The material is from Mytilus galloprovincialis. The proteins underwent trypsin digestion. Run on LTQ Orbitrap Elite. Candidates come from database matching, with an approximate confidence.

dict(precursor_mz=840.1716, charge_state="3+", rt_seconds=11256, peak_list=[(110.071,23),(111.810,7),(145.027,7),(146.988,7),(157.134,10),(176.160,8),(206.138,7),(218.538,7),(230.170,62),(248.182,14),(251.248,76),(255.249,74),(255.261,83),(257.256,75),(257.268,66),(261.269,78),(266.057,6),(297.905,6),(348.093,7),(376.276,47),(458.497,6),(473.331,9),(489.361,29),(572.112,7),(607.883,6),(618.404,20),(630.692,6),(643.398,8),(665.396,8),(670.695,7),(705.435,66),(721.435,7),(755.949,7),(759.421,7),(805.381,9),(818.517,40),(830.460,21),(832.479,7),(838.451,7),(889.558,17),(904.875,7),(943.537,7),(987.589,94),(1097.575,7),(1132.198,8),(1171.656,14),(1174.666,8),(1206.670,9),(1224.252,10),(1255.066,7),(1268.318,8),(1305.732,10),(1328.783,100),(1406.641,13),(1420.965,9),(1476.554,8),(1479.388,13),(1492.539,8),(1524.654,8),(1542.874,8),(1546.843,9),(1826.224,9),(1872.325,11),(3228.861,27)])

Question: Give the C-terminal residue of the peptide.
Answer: Residue: lysine (K).

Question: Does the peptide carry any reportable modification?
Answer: Yes, modified as follows: a TMT 6/10/11-plex tag on the N-terminus, a TMT 6/10/11-plex tag on K3 and a TMT 6/10/11-plex tag on K17.

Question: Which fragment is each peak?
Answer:
* 376.276 = y(1) +K[TMT6plex]
* 489.361 = y(2) +L
* 618.404 = y(3) +E
* 705.435 = y(4) +S
* 818.517 = y(5) +L
* 889.558 = y(6) +A
* 987.589 = b(5)
* 1328.783 = b(8) +IID
* 721.435 = b(9)^2 +L
* 755.949 = b(10)-H2O^2
* 643.398 = int. GK[TMT6plex]ID
* 230.170 = tag ion

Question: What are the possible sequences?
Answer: [TMT6plex]-DGK[TMT6plex]IDIIDLSTALSELK[TMT6plex]
Probability: 99%

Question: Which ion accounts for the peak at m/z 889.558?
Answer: The peak at m/z 889.558 is assigned to y(6), which represents the last 6 residues (ALSELK), charge 1+.

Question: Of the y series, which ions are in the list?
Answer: y1, y2, y3, y4, y5 and y6.

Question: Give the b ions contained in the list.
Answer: b5, b8 and b9.

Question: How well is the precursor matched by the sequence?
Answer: Using the theoretical m/z of 840.1697, one obtains an error of +2.2 ppm.